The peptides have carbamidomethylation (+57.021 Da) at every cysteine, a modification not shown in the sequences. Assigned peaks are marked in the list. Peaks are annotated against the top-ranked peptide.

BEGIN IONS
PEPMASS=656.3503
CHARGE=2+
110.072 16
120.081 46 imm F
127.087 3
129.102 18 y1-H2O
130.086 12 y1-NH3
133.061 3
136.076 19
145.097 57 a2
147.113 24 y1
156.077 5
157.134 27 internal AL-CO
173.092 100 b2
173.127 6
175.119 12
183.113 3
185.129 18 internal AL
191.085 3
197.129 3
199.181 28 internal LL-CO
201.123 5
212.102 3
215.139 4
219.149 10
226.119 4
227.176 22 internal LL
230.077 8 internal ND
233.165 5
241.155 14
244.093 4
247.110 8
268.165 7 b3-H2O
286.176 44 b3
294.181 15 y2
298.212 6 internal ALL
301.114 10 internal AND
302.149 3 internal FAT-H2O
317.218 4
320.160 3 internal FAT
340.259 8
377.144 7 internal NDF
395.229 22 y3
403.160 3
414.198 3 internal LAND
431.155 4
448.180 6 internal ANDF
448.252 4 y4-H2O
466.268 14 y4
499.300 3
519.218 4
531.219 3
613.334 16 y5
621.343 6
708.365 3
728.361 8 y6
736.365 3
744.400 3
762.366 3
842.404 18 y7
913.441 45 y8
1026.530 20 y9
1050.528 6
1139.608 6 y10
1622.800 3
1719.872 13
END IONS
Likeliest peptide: TALLANDFATFK [very strong, 99%]
Modifications: none
Monoisotopic mass: 1310.6871 Da
Explained intensity: 76%
Bonds covered: 10 of 11
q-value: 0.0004
Precursor neutral mass: 1310.686 Da

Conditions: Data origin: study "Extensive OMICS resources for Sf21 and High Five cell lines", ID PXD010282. The study covers Spodoptera frugiperda and Trichoplusia ni. The sample: strain: Sf21; material: cells; extract: tryptic peptides, high pH reversed-phase prefractionated; method: MaxQuant Andromeda peak list, HCD FTMS. Proteolysis was carried out with trypsin. Fragment peaks have been charge-reduced to 1+ wherever their charge could be determined.